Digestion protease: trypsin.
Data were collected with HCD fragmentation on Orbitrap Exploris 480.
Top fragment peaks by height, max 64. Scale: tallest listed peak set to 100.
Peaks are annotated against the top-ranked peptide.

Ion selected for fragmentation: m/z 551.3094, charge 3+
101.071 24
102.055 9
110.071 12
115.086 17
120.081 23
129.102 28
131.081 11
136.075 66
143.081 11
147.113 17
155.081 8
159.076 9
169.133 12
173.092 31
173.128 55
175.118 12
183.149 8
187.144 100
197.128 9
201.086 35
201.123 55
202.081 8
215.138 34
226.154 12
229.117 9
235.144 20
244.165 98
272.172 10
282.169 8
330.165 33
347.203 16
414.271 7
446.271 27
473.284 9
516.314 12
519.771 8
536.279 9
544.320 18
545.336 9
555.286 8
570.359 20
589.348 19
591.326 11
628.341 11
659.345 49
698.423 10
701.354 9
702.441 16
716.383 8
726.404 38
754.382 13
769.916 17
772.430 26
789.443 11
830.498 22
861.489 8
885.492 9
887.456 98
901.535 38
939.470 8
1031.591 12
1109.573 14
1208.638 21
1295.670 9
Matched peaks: 101.071 [immonium Q], 110.071 [immonium H], 129.102 [y1-H2O], 136.075 [immonium Y], 147.113 [y1], 173.128 [a2], 201.123 [b2], 226.154 [y2-H2O], 244.165 [y2], 414.271 [y4], 570.359 [y6], 591.326 [internal-PVSHGL], 628.341 [y12 2+], 698.423 [y7], 726.404 [y14 2+], 769.916 [y15 2+], 861.489 [y8], 1031.591 [y10]
Matches:
1. ISPVSHGLYQGVAVPK [confident]
Molecular formula: C76H122N20O21 | Explained intensity: 36% | Observed mass: 1650.906 Da | Residues the ladder does not order: P3-V4, S5-H6, G7-L8, G11-V12, A13-V14
Probable co-eluting peptide: TLDIDAVQAR (2+), giving 175.118 [y1], 215.138 [b2], 330.165 [b3], 473.284 [y4], 544.320 [y5], 659.345 [y6], 772.430 [y7], 887.456 [y8]